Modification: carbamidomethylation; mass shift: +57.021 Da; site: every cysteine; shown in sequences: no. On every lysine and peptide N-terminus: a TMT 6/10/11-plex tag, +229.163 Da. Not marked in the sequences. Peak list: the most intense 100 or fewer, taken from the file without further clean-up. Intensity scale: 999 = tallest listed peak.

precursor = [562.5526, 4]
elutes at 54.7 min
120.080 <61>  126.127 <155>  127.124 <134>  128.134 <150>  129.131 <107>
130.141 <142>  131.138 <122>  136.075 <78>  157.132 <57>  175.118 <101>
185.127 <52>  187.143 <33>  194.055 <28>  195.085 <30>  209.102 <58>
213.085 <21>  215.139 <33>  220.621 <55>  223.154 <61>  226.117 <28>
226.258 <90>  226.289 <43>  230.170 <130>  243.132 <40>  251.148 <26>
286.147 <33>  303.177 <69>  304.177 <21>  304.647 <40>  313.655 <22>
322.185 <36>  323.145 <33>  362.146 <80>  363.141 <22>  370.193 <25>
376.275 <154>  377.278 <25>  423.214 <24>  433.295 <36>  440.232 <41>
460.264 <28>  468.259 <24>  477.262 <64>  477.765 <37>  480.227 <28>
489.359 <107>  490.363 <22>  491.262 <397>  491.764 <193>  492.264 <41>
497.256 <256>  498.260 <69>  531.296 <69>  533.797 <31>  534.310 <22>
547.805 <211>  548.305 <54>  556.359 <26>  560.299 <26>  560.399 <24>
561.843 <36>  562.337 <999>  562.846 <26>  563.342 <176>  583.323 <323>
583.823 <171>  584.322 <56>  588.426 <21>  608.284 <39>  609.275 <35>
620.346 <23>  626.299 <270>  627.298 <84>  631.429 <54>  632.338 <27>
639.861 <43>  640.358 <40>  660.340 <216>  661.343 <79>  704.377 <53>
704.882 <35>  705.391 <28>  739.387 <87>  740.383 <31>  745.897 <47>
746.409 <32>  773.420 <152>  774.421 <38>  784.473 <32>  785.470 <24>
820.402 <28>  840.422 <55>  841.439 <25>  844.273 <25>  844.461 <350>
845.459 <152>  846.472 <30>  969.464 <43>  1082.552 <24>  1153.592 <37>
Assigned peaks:
mz,ion
175.118,y1 +R
303.177,y2 +Q
440.232,y3 +H
220.621,y3++
497.256,y4 +G
626.299,y5 +E
313.655,y5++
739.387,y6 +L
370.193,y6++
840.422,y7 +T
969.464,y8 +E
1082.552,y9 +L
1153.592,y10 +A
460.264,b2 +TE
531.296,b3 +A
660.340,b4 +E
773.420,b5 +I
844.461,b6 +A
491.262,b7++ +H
547.805,b8++ +I
583.323,b9++ +A
639.861,b10++ +L
704.377,b11++ +E
286.147,y2-NH3
423.214,y3-NH3
480.227,y4-NH3
608.284,y5-H2O
609.275,y5-NH3
304.647,y5-H2O++
745.897,b12-H2O++
632.338,a4
157.132,IA-CO internal
185.127,IA internal
187.143,TL-CO internal
195.085,GH internal
209.102,AH internal
215.139,TL internal
223.154,HI-CO internal
243.132,EI internal
251.148,HI internal
322.185,IAH internal
323.145,GHQ internal
230.170,cleaved tag
126.127,tag reporter
127.124,tag reporter
128.134,tag reporter
129.131,tag reporter
130.141,tag reporter
131.138,tag reporter
304.177,y2 13C
491.764,b7++ 13C
492.264,b7++ 13C2
498.260,y4 13C
548.305,b8++ 13C
583.823,b9++ 13C
584.322,b9++ 13C2
627.298,y5 13C
640.358,b10++ 13C
661.343,b4 13C
704.882,b11++ 13C
774.421,b5 13C
845.459,b6 13C
Putative peptide: TEAEIAHIALETLEGHQR
Certainty: 99%
Other possibilities: nothing close
Elemental formula: C94[13C]4H160N27[15N]O32
Theoretical neutral mass: 2246.1858 Da
Bonds covered: 16 of 17
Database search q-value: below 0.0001
Protein match: Flotillin-1 (FLOT1, O75955)
Location: 92-109
Taxon: Homo sapiens
Order not fixed by the main ion series: T1-E2

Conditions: The origin of the sample is Homo sapiens. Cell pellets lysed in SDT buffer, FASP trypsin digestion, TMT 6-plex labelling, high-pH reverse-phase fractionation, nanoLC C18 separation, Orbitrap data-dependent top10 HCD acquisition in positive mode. The sample: strain: SaOS-2; material: osteosarcoma cells; tmt mix: MST4 overexpression and empty vector control, three replicates each. Protein cleavage by trypsin. Spectra from Orbitrap Fusion, fragmentation method HCD.